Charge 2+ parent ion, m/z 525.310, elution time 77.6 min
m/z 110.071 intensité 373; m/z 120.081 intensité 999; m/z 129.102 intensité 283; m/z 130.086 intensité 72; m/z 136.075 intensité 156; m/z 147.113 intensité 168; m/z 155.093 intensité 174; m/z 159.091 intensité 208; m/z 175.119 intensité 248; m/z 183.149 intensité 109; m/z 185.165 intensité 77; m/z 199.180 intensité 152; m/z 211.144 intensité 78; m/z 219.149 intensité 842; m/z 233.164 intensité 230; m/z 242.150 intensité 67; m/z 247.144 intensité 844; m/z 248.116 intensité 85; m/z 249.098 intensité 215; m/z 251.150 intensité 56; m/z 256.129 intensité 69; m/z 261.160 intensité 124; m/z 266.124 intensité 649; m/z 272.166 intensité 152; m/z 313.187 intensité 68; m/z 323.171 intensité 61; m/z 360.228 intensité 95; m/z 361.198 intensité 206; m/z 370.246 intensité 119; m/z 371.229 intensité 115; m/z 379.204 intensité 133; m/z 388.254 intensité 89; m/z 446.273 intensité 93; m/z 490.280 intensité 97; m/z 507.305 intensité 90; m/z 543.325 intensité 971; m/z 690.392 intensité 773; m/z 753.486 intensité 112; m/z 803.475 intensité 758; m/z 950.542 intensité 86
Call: VFIFPSALR (99%)
Intensity explained: 61%
Protein match: Zinc finger protein 791 (ZNF791, Q3KP31)
Order taken from the database: S6-L8
Peak annotations: {"imm. F": 120.081, "y1": 175.119, "a2": 219.149, "int FI-CO": 233.164, "b2": 247.144, "int PSA": 256.129, "int FI": 261.160, "y5(2+)": 272.166, "b3": 360.228, "y4": 446.273, "y5": 543.325, "y6": 690.392, "y7": 803.475, "y8": 950.542}

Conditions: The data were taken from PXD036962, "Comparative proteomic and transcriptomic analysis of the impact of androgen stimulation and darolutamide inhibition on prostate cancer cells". The analysed material came from Homo sapiens. Recorded for this sample: strain: VCaP; material: prostate cancer cell line. Proteolysis was carried out with trypsin. The measurements used Q Exactive Plus as the mass spectrometer and HCD for fragmentation.